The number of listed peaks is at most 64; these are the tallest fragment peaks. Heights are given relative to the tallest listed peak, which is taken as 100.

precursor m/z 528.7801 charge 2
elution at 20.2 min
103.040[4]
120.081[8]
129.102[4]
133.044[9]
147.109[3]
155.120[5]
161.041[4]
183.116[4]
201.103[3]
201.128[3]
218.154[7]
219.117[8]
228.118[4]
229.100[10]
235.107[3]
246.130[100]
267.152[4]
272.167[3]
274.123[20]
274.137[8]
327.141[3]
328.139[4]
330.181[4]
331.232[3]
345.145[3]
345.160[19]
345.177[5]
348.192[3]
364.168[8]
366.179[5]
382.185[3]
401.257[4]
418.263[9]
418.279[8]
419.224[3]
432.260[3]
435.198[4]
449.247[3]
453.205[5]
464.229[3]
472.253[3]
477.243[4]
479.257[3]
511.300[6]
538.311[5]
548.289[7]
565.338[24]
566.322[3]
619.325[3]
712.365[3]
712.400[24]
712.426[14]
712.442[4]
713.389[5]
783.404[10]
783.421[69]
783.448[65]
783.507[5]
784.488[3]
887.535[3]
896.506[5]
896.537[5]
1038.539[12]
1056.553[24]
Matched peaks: 218.154 [y2 +AK] | 331.232 [y3 +L] | 418.263 [y4 +S] | 565.338 [y5 +F] | 712.400 [y6 +F] | 783.448 [y7 +A] | 896.537 [y8 +L] | 274.123 [b2 +C[Carbamidomethyl]L] | 345.160 [b3 +A] | 129.102 [y1-H2O] | 348.192 [y6-NH3 2+] | 133.044 [a1] | 246.130 [a2] | 1056.553 [parent] | 235.107 [int. FS] | 120.081 [immonium F]
Ranking:
  C[Carbamidomethyl]LAFFSLAK, confident
Elemental formula: C50H77N11O12S | Monoisotopic mass: 1055.5474 Da | Precursor error: -1.6 ppm | Matched intensity: 53% | Taxon: Penaeus vannamei | Residues whose order the peaks leave open: A8-K9

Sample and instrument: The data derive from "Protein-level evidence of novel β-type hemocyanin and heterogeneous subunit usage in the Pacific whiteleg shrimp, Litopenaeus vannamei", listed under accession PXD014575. Sample origin: Penaeus vannamei. Experimental condition: material: hemolymph. Proteolysis was carried out with trypsin. MS/MS acquired on TripleTOF 5600.